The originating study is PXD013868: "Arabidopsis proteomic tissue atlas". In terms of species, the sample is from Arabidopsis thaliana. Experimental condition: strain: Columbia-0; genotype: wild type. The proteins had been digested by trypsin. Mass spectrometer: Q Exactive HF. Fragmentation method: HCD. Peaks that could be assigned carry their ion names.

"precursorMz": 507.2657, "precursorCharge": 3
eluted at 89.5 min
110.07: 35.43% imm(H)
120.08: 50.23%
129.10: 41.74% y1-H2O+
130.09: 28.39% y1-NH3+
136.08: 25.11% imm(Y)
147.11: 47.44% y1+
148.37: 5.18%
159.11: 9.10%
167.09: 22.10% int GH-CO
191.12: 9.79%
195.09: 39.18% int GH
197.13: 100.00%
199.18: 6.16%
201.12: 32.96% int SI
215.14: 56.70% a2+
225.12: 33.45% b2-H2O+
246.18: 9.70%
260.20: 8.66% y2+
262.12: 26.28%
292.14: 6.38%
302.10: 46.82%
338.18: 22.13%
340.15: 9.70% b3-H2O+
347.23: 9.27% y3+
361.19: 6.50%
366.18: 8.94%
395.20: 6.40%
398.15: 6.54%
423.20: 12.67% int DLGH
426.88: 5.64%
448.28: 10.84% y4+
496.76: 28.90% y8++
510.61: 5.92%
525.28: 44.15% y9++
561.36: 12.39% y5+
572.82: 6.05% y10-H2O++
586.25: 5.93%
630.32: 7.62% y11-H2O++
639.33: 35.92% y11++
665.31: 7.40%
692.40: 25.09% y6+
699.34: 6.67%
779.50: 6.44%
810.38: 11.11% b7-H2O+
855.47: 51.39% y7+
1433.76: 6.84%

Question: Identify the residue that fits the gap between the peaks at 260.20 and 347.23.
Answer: The interval measures 87.03 and matches serine (S), residue mass 87.03.

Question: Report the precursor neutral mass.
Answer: The expression (m/z − 1.00728) × 3 evaluates to 1518.775 Da.

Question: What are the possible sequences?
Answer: ELDLGHYMLTSIK
Confidence: 0.99

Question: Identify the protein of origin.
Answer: CLIP-associated protein (CLASP, Q8RWY6), residues 1185 to 1197 (not unique: other genes encoding it, 2).